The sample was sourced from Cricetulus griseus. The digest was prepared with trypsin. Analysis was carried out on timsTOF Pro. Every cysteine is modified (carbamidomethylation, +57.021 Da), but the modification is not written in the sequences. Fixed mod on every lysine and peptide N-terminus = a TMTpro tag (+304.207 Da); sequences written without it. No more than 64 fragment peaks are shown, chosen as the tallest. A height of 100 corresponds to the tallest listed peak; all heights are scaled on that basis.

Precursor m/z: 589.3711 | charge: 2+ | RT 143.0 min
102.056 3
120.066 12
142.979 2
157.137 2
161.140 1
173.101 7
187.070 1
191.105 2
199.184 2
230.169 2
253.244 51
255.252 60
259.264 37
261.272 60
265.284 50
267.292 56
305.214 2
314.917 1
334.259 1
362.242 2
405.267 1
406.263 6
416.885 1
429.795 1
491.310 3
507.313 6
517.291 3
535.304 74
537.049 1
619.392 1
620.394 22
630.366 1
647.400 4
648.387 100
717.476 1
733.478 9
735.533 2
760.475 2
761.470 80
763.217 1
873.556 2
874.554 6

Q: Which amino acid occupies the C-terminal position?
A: T, threonine.

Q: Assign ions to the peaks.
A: y1 (120.066), y2 (191.105), b1 (406.263), b2 (535.304), b3 (648.387), b4 (761.470), b5 (874.554), y1-H2O (102.056), b2-H2O (517.291), a2 (507.313), a3 (620.394), a4 (733.478), intact tag (305.214)

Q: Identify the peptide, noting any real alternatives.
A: TEIIILAT (confidence 99%)